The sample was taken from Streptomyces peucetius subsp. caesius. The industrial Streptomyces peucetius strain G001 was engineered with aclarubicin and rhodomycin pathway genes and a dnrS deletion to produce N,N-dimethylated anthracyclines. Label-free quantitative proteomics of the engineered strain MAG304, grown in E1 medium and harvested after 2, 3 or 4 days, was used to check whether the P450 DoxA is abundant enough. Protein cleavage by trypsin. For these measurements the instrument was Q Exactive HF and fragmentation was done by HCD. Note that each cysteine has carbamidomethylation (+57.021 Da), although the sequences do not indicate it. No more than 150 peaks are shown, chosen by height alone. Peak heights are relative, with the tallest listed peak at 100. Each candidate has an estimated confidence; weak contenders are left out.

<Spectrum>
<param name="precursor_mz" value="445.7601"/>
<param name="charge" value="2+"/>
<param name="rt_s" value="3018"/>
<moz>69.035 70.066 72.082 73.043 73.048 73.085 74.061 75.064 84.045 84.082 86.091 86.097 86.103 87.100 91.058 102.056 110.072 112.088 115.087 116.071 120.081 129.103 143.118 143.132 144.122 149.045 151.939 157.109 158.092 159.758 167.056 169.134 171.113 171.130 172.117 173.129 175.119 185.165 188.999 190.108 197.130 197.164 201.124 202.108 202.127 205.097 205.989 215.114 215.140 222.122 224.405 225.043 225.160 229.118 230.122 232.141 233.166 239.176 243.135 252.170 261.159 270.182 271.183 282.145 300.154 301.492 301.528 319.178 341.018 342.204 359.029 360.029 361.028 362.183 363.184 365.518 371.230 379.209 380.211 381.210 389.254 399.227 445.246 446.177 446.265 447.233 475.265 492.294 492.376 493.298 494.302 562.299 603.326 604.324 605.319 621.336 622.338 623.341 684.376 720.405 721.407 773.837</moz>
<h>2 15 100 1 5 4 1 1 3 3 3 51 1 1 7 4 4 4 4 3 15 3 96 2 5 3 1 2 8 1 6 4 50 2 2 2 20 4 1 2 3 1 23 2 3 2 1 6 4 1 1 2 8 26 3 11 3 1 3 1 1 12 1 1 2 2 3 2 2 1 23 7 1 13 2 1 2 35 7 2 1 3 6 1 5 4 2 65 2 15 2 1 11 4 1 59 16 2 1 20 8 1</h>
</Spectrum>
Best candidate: GLVEIFGR
Certainty: firm
Close rivals: none
PTMs: none | Formula: C41H67N11O11 | Explained intensity: 80% | Backbone bonds with an ion: 6 of 7 | From protein: Transcription termination/antitermination protein NusG (nusG, A0ABY6IDK1) | Location: 270-277 | Measured neutral mass: 889.506 Da | Order not shown by the fragments: G1-L2
Fragment annotation: 72.082 -> imm. V, 73.085 -> imm. V isotope, 84.045 -> imm. E-H2O, 86.097 -> imm. L/I, 87.100 -> imm. L/I isotope, 102.056 -> imm. E, 112.088 -> imm. R-NH3, 120.081 -> imm. F, 143.118 -> a2, 144.122 -> a2 isotope, 157.109 -> y1-H2O, 158.092 -> y1-NH3, 171.113 -> b2, 172.117 -> b2 isotope, 175.119 -> y1, 201.124 -> int VE-CO, 202.127 -> int VE-CO isotope, 205.097 -> int FG, 215.114 -> y2-NH3, 215.140 -> int EI-CO, 229.118 -> int VE, 230.122 -> int VE isotope, 232.141 -> y2, 233.166 -> int IF-CO, 243.135 -> int EI, 252.170 -> b3-H2O, 261.159 -> int IF, 270.182 -> b3, 271.183 -> b3 isotope, 342.204 -> int LVE, 362.183 -> y3-NH3, 363.184 -> y3-NH3 isotope, 371.230 -> a4, 379.209 -> y3, 380.211 -> y3 isotope, 381.210 -> b4-H2O, 399.227 -> b4, 475.265 -> y4-NH3, 492.294 -> y4, 493.298 -> y4 isotope, 494.302 -> y4 2nd isotope, 603.326 -> y5-H2O, 621.336 -> y5, 622.338 -> y5 isotope, 623.341 -> y5 2nd isotope, 720.405 -> y6, 721.407 -> y6 isotope